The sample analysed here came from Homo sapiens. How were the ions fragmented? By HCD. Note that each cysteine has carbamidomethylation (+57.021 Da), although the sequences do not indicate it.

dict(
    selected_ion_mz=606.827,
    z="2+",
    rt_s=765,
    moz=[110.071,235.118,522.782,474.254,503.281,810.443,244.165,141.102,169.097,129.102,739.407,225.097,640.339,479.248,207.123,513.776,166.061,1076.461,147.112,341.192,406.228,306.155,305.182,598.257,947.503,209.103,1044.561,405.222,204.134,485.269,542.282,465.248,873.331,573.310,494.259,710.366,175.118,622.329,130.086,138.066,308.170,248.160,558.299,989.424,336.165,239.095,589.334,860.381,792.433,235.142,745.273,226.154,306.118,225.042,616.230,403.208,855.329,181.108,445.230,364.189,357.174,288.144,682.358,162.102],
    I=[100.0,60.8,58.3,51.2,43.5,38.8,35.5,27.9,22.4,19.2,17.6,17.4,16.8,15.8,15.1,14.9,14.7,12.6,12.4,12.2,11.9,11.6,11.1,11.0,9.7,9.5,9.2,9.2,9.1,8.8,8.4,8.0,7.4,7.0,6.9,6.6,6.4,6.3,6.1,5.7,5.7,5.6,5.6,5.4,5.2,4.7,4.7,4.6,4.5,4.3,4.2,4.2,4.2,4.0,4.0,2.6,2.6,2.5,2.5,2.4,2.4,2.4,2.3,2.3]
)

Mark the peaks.
147.112 y1
248.160 y2
305.182 y3
406.228 y4
503.281 y5
640.339 y6
739.407 y7
810.443 y8
947.503 y9
1044.561 y10
522.782 y10^2+
558.299 y11^2+
169.097 b2
403.208 b4
573.310 b6
710.366 b7
129.102 y1-18
130.086 y1-17
485.269 y5-18
622.329 y6-18
792.433 y8-18
465.248 y9-18^2+
513.776 y10-18^2+
141.102 a2
181.108 HA-28 internal
207.123 PH-28 internal
209.103 HA internal
235.118 PH internal
306.155 APH internal
308.170 HAV internal
336.165 HPT internal
357.174 PTGT internal
405.222 PHAV internal
445.230 HAVH internal
542.282 PHAVH internal
110.071 Imm-H

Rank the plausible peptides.
PAPHAVHPTGTK - 99%

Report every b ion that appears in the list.
b2, b4, b6 and b7.

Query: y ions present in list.
y1, y2, y3, y4, y5, y6, y7, y8, y9, y10 and y11.